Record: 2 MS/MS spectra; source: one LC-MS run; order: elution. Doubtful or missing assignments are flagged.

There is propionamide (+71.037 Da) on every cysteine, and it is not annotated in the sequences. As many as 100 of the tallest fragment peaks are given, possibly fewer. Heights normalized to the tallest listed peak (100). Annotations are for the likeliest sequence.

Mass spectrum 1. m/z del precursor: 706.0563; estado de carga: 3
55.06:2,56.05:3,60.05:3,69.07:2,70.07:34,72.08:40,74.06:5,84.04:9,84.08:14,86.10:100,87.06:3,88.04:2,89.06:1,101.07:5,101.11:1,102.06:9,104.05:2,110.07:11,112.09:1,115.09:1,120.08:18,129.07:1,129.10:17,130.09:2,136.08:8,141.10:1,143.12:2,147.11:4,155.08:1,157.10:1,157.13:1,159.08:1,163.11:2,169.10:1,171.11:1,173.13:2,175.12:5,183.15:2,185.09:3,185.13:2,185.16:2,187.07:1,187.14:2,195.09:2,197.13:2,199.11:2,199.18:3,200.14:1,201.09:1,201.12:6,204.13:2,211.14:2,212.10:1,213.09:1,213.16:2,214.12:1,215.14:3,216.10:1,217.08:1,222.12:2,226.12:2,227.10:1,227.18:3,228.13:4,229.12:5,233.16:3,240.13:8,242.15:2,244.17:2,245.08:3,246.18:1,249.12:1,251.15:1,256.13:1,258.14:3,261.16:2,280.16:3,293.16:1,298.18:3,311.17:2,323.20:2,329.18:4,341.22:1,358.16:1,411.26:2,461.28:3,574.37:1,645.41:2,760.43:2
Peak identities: 86.10 -> immonium L/I, 70.07 -> immonium P, 120.08 -> immonium F, 84.08 -> immonium K-NH3, 84.04 -> immonium E-H2O, 102.06 -> a(1), 240.13 -> b(2)-H2O, 201.12 -> int. SI, 175.12 -> y(1), 74.06 -> immonium T, 229.12 -> int. ID, 329.18 -> b(3), 233.16 -> int. IF-CO, 298.18 -> int. PSI, 245.08 -> int. DE, 258.14 -> b(2), 199.18 -> int. II-CO, 185.09 -> int. PS, 60.05 -> immonium S, 461.28 -> y(4), 227.18 -> int. II, 280.16 -> int. PSI-H2O, 311.17 -> b(3)-H2O, 88.04 -> immonium D, 173.13 -> int. SI-CO, 261.16 -> int. IF, 242.15 -> int. AIG, 645.41 -> y(6), 143.12 -> int. IG-CO, 760.43 -> y(7), 411.26 -> int. PSII, 185.13 -> int. AI, 323.20 -> y(6) 2+, 358.16 -> int. IDE, 217.08 -> int. DE-CO, 200.14 -> int. KA, 157.13 -> int. AI-CO, 169.10 -> int. AP, 256.13 -> int. APS, 157.10 -> int. PS-CO, 171.11 -> int. IG, 574.37 -> y(5), 141.10 -> int. AP-CO, 112.09 -> immonium R-NH3, 101.11 -> immonium K, 159.08 -> int. GT, 187.07 -> int. DA
Possible sequences:
1. EKAPSIIFIDELDAIGTKR (40%)
2. something unlisted (60%)
Observed mass: 2115.147 Da

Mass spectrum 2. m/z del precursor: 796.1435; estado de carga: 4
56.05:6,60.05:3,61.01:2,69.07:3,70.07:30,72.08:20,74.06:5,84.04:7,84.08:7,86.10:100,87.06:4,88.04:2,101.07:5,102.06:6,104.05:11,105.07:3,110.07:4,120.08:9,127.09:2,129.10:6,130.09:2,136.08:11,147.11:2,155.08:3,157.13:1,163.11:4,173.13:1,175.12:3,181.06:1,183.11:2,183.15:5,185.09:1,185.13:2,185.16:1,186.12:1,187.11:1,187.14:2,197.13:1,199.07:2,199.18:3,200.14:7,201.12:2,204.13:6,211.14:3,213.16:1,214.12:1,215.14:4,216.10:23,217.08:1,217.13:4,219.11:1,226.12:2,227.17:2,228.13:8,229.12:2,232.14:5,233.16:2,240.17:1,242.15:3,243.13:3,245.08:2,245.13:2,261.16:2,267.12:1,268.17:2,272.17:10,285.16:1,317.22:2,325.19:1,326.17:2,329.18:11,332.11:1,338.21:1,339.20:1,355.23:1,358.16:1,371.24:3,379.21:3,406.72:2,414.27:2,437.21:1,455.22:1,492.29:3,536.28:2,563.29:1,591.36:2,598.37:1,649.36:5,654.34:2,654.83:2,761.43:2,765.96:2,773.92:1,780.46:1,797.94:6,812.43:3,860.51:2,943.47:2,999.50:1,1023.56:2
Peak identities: 86.10 -> immonium L/I, 70.07 -> immonium P, 72.08 -> immonium V, 104.05 -> immonium M, 136.08 -> immonium Y, 120.08 -> immonium F, 228.13 -> int. VQ, 200.14 -> int. VQ-CO, 84.08 -> immonium K-NH3, 84.04 -> immonium E-H2O, 102.06 -> immonium E, 204.13 -> y(2), 129.10 -> y(1)-H2O, 183.15 -> int. PI-CO, 649.36 -> b(6), 101.07 -> immonium Q, 74.06 -> y(1) 2+, 110.07 -> immonium H, 217.13 -> int. MI-CO, 215.14 -> int. LE-CO, 243.13 -> int. LE, 211.14 -> int. PI, 242.15 -> int. QL, 812.43 -> b(7), 201.12 -> int. EV-CO, 229.12 -> int. EV, 88.04 -> immonium D, 147.11 -> y(1), 943.47 -> b(8), 245.13 -> int. MI, 536.28 -> b(5), 406.72 -> b(7) 2+, 130.09 -> y(1)-NH3, 245.08 -> int. DE, 326.17 -> int. PID, 213.16 -> int. VI, 437.21 -> b(4), 185.16 -> int. VI-CO, 187.11 -> y(2)-NH3, 325.19 -> b(6) 2+, 186.12 -> y(2)-H2O, 217.08 -> int. DE-CO, 358.16 -> int. IDE, 219.11 -> b(4) 2+
Possible sequences:
1. HGLEVIYMIEPIDEYCVQQLKEFEGK (90%)
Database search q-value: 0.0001
From protein: Heat shock protein HSP 90-alpha (HSP90AA1, P07900)
Location: 514-539
Species: Homo sapiens
Observed mass: 3180.545 Da
Order not fixed by the main ion series: H1-E4, I9-E24

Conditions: Biological source: Homo sapiens. The study asks whether the long noncoding RNA HOXA10-HOXA9 encodes a microprotein (HDSP) and how it drives gastric cancer. Mass spectrometry was used to confirm the endogenous HDSP peptide from gel bands of gastric cancer cells or specimens, to find proteins that bind HDSP or MECOM by Flag pull-down, and to find HLA-bound HDSP peptides. Proteolytic enzyme: trypsin. Recorded with HCD fragmentation (instrument: Q Exactive HF).